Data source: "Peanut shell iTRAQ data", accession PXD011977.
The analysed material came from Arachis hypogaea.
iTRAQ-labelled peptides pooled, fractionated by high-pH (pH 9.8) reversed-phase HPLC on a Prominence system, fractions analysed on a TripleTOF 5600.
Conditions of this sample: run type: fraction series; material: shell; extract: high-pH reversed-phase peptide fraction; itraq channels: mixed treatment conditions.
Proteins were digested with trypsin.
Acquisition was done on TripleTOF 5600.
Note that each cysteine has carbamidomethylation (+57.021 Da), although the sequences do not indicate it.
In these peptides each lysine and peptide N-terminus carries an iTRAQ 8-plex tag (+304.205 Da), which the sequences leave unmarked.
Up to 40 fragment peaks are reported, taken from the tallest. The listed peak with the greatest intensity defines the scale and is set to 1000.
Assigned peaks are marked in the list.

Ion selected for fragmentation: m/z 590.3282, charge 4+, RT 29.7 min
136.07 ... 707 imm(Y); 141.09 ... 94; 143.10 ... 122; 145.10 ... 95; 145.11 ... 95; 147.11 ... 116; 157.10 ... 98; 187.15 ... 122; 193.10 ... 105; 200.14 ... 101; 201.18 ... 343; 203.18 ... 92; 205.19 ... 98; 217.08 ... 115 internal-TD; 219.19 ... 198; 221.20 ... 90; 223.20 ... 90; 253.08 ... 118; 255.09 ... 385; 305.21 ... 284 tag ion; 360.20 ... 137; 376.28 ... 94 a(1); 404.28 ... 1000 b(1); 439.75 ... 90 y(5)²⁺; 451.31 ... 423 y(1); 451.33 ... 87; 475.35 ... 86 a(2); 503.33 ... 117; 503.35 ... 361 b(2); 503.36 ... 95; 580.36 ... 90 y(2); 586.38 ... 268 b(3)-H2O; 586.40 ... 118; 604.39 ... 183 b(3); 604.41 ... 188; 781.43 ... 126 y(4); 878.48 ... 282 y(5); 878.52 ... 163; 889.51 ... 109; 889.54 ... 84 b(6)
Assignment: VVTIDGYTDVLPSNEK
Reliability: high
Modified residues: only the fixed ones
Formula: C91[13C]14H172N24[15N]2O34
Calculated monoisotopic mass: 2357.2940 Da
Mass error: -4.3 ppm
Cleavages seen: 8 of 15
Order taken from the database: I4-G6, Y7-L11, S13-N14